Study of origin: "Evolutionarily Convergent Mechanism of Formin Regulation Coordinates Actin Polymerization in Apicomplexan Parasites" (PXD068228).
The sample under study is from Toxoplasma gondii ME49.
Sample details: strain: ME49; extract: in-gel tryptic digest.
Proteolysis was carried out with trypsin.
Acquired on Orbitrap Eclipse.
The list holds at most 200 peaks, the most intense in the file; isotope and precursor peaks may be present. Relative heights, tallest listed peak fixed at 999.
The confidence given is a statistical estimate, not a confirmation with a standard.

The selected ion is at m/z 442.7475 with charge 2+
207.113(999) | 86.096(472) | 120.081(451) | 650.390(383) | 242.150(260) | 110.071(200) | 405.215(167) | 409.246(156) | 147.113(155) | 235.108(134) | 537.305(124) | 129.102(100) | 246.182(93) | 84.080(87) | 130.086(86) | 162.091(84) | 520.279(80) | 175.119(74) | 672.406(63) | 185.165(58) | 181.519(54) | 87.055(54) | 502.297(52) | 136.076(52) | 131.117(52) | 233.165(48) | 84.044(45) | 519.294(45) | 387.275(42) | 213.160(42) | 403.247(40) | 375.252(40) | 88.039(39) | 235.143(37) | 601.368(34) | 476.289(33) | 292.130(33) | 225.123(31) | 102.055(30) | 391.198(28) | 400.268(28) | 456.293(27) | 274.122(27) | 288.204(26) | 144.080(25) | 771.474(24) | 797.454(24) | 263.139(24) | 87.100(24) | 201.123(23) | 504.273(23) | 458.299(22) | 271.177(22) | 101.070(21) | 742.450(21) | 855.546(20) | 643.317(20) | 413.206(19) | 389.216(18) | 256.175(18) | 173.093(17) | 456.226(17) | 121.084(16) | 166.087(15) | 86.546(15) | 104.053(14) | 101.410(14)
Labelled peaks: y1 (147.113); y2 (246.182); y3 (409.246); y4 (537.305); y5 (650.390); y6 (797.454); b2 (235.108); y1-H2O (129.102); y1-NH3 (130.086); y4-H2O (519.294); y4-NH3 (520.279); a2 (207.113); int YV-CO (235.143); int LQ (242.150); int YV (263.139); int QY (292.130); int QYV (391.198); int LQY (405.215); immonium Q-NH3 (84.044); immonium K-NH3 (84.080); immonium L/I (86.096); immonium Q (101.070); immonium F (120.081); immonium Y (136.076); immonium L/I isotope (87.100); immonium F isotope (121.084)
Proposed sequence: SFLQYVK
Match probability: 99%
Mods: none | Molecular formula: C43H65N9O11 | Calculated mass: 883.4804 Da | Explained intensity: 73% | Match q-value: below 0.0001 | Protein's organism: Toxoplasma gondii | Observed mass: 883.480 Da | Stretches of unproven order: none